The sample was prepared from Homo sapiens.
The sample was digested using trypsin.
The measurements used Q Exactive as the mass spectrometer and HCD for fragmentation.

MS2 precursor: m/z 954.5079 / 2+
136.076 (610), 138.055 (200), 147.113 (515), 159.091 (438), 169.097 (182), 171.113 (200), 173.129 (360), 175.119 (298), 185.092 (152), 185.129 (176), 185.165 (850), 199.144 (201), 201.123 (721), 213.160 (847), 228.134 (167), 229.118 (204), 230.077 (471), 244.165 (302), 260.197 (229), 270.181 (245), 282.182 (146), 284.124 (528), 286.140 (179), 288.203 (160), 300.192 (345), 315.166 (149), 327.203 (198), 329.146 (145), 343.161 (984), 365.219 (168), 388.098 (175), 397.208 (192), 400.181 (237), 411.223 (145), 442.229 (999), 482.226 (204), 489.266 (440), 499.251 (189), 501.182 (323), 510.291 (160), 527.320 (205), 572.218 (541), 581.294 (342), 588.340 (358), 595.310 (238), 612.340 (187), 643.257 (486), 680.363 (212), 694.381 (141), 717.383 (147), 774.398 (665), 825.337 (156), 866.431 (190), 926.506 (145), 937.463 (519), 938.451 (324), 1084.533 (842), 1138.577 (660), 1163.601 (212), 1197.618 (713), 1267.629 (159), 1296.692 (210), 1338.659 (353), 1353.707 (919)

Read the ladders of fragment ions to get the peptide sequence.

The 2+ precursor at m/z 954.5079 corresponds to a neutral mass of 1907.001 Da.

y ions: C-terminus first, starting mass water plus a proton (19.018):
y1 147.113: +128.095 = K
y2 260.197: +113.084 = L/I
y4 489.266: +229.069 = a gap (could be D + N, in either order)
y5 588.340: +99.074 = V
y6 717.383: +129.043 = E
y7 774.398: +57.015 = G
y8 937.463: +163.065 = Y
y9 1084.533: +147.070 = F
y10 1197.618: +113.085 = L/I
y11 1296.692: +99.074 = V
y12 1353.707: +57.015 = G
Remainder from the last y ion to MH+: 554.30 = an unassigned stretch

Stepping through the b ions from the N-terminus, beginning from a proton (1.007):
b2 213.160: +212.153 = a gap (could be L/I + V, in either order)
b3 327.203: +114.043 = N
b4 442.229: +115.026 = D
b6 612.340: +170.111 = a gap (could be A + V, or G + L/I, in either order)

Across the two ladders, b 442.229 to the complement of y 1353.707: 113.08 = L/I

Combined: <gap 212.153>NDLGVLFYGEV<gap 229.069>LK. These steps give only the mass of each gap. Any L could be I.

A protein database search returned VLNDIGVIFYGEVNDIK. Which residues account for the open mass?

Gap 212.153 -> VL (212.152)
Gap 229.069 -> ND (229.070)
The peptide's calculated mass is 1907.004 Da.

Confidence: high, 99%
Assigned peaks: 136.08 imm. Y, 147.11 y1, 171.11 internal IG, 185.17 a2, 201.12 internal DI-CO, 213.16 b2, 228.13 internal LN, 229.12 internal DI, 230.08 internal ND, 260.20 y2, 270.18 internal IGV, 286.14 internal DIG, 327.20 b3, 329.15 internal VND, 343.16 internal LND, 400.18 internal NDIG, 442.23 b4, 489.27 y4, 588.34 y5, 595.31 b6-NH3, 612.34 b6, 694.38 b7-NH3, 717.38 y6, 774.40 y7, 937.46 y8, 1084.53 y9, 1197.62 y10, 1296.69 y11, 1353.71 y12